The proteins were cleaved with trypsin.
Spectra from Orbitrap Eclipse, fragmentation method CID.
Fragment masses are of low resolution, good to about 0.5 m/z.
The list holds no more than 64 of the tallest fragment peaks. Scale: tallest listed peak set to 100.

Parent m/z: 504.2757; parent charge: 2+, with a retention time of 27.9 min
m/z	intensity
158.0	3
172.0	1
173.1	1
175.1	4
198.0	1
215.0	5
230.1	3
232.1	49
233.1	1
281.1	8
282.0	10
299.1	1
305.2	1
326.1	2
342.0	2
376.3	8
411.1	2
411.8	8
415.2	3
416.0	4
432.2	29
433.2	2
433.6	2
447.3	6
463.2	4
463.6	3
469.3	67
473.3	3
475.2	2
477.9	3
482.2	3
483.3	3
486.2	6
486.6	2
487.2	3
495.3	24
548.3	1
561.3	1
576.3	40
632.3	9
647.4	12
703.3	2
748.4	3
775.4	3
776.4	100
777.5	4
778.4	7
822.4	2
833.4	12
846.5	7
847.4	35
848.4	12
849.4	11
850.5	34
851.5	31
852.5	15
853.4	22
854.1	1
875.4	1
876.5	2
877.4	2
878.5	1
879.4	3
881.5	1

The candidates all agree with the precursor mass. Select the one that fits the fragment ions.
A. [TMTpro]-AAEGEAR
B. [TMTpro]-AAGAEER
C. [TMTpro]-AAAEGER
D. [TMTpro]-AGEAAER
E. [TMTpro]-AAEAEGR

E fits best. b and y ions matched: 9 for A, 8 for B, 8 for C, 5 for D and 12 for E.

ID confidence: high
Ions assigned:
- 158.0: y1-NH3
- 175.1: y1
- 215.0: y2-NH3
- 232.1: y2
- 281.1: y5^2
- 376.3: b1
- 415.2: y4-NH3
- 432.2: y4
- 433.2: y4+i
- 447.3: b2
- 495.3: p-H2O^2
- 576.3: b3
- 632.3: y6
- 647.4: b4
- 748.4: a5
- 776.4: b5
- 777.5: b5+i
- 833.4: b6